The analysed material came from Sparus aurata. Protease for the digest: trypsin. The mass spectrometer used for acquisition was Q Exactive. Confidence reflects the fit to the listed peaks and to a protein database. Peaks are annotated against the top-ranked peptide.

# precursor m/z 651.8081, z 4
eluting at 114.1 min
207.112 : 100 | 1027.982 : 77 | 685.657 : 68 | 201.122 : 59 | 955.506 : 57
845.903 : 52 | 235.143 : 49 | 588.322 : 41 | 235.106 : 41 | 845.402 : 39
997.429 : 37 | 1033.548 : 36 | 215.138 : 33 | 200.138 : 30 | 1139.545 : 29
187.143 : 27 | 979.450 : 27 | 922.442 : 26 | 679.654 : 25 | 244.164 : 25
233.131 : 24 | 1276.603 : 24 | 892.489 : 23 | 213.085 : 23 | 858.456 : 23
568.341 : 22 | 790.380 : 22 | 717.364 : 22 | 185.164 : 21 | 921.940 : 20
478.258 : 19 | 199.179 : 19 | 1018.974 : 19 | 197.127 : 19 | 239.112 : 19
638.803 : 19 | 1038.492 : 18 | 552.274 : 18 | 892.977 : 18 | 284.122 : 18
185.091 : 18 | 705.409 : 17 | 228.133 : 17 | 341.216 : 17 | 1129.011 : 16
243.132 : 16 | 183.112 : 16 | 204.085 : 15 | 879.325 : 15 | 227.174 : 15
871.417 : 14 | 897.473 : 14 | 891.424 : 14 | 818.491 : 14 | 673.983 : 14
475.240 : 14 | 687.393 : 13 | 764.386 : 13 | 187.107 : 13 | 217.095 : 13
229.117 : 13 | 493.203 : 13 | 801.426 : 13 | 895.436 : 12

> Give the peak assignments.
  1027.98 y17++
  685.66 y17+++
  201.12 b2+
  1139.55 y9+
  979.45 y16++
  922.44 y15++ isotope
  1276.60 y10+
  790.38 y6+
  921.94 y15++
  1018.97 y17-H2O++
  638.80 y10++
  1038.49 y8+
  552.27 y4+
  1129.01 y19++
  183.11 b2-H2O+
  871.42 y14++
  891.42 y7+

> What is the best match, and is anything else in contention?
{"LSFSDPDTNTHLHTFTHTFTER": "almost certain, 98%"}

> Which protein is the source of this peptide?
Tripartite motif containing 35-12 (A0A671WFA9), residues 445 to 466 (shared; other genes: 19).